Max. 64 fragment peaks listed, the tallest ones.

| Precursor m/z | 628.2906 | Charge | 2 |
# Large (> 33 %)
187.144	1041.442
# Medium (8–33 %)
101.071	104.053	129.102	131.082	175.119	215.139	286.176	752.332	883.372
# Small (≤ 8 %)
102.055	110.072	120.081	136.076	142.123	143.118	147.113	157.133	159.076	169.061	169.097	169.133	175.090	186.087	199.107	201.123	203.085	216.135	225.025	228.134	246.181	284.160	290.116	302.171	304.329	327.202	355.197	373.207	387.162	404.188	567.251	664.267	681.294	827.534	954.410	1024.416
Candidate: TISAMANYNDR
Posterior probability: 0.99
Mods: none; Elemental formula: C51H82N16O19S; Mass error: +0.3 ppm; Bonds covered: 8 of 10; Measured neutral mass: 1254.567 Da
Peak annotations:
ion	m/z
M immonium	104.053
internal SA-CO	131.082
Y immonium	136.076
internal SA	159.076
internal AM-CO	175.090
y1	175.119
internal AN	186.087
a2	187.144
internal IS	201.123
internal AM	203.085
b2	215.139
b3-H2O	284.160
internal SAM	290.116
b3	302.171
b4-H2O	355.197
b4	373.207
y3-NH3	387.162
y3	404.188
y4	567.251
y5-NH3	664.267
y5	681.294
y6	752.332
y7	883.372
y8	954.410
y9-NH3	1024.416
y9	1041.442

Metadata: Digestion was done with trypsin. The peptides were measured on Q Exactive.